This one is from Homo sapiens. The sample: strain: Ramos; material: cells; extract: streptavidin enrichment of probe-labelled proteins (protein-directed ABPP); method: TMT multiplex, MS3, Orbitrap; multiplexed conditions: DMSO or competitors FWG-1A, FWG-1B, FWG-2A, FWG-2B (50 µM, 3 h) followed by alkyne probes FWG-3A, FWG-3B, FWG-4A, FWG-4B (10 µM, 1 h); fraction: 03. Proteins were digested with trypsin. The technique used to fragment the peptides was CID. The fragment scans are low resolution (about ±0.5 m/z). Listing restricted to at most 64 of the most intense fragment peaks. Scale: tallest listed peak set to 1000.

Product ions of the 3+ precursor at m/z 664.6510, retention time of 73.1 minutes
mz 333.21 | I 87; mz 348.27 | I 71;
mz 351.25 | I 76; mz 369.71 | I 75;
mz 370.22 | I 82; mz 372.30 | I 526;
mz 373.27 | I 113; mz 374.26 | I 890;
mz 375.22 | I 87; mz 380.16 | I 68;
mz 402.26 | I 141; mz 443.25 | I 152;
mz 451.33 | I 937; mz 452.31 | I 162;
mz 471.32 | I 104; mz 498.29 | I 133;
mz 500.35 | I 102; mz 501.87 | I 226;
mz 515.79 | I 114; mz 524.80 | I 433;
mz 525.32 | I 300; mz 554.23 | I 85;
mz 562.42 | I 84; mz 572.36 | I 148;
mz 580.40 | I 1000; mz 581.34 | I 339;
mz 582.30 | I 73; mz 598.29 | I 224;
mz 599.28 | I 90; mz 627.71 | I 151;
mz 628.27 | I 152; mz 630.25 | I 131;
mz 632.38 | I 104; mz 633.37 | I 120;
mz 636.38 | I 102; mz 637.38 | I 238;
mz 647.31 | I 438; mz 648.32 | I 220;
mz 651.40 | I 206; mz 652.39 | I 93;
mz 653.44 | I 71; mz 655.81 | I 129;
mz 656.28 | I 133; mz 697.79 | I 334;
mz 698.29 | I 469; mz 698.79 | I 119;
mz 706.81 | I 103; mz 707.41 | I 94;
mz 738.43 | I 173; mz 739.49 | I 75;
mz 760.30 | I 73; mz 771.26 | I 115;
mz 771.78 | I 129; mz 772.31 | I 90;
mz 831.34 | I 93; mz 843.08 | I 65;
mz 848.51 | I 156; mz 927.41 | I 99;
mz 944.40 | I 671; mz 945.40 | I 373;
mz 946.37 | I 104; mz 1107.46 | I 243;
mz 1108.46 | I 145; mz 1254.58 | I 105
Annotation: y2 at 580.40 | y1 at 451.33 | b8 at 944.40 | y6^2+ at 524.80 | b8 isotope at 945.40 | b12-18^2+ at 697.79 | b9 at 1107.46 | y3 at 651.40 | y4 at 738.43 | y1 isotope at 452.31 | y5^2+ at 443.25 | b10^2+ at 627.71 | y7-18^2+ at 572.36 | b9 isotope at 1108.46 | b13^2+ at 771.78 | y3-18 at 633.37 | b10 at 1254.58 | b12^2+ at 706.81 | b7 at 831.34 | y3 isotope at 652.39 | b9^2+ at 554.23 | y4 isotope at 739.49 | y4^2+ at 369.71 | b6 at 760.30
Hits: {"NEEEEEAIYFSAEK(tmtpro)": "99%"}
Modifications: a TMTpro tag on K14 | Molecular formula: C81[13C]7H131N17[15N]2O33 | Monoisotopic mass: 1990.9332 Da | Source protein: Stromal interaction molecule 2 (STIM2, Q9P246) | Species: Homo sapiens | Residues whose order the peaks leave open: N1-E6